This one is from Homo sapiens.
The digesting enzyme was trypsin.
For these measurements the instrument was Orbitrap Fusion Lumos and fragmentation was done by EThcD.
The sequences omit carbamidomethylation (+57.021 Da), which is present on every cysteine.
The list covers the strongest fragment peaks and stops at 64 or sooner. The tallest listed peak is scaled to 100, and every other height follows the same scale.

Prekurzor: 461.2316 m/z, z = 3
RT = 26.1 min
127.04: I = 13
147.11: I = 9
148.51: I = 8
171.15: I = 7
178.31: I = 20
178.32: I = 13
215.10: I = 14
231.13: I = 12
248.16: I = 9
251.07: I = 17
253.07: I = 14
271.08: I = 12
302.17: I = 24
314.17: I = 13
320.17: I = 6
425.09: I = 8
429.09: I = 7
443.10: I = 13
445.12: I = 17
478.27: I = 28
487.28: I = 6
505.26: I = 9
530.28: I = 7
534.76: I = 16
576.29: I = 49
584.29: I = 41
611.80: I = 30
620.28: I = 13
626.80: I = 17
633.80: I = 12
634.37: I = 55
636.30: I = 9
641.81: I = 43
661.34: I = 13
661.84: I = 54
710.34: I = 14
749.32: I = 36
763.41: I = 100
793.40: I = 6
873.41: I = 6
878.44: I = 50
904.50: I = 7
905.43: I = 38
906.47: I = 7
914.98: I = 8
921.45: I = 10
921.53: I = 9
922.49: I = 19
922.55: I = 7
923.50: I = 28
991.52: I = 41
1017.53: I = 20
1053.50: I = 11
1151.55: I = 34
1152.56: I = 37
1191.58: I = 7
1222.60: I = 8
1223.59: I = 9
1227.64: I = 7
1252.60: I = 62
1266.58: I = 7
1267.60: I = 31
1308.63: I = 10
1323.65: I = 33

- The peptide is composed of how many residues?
  Its length is 11 residues.

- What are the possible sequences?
  VDVFREDLCTK
Reliability: 99%

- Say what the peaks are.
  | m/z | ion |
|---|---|
| 147.11 | y1 |
| 215.10 | b2 |
| 231.13 | y2-NH3 |
| 248.16 | y2 |
| 314.17 | b3 |
| 478.27 | c4 |
| 505.26 | z4 |
| 534.76 | y8++ |
| 584.29 | y9++ |
| 620.28 | z5 |
| 626.80 | c10++ |
| 633.80 | z10++ |
| 634.37 | c5 |
| 636.30 | y5 |
| 641.81 | y10++ |
| 749.32 | z6 |
| 763.41 | c6 |
| 878.44 | c7 |
| 905.43 | z7 |
| 921.45 | y7 |
| 991.52 | c8 |
| 1053.50 | z8+H |
| 1151.55 | c9 |
| 1152.56 | c9 isotope |
| 1252.60 | c10 |
| 1266.58 | z10 |
| 1267.60 | z10+H |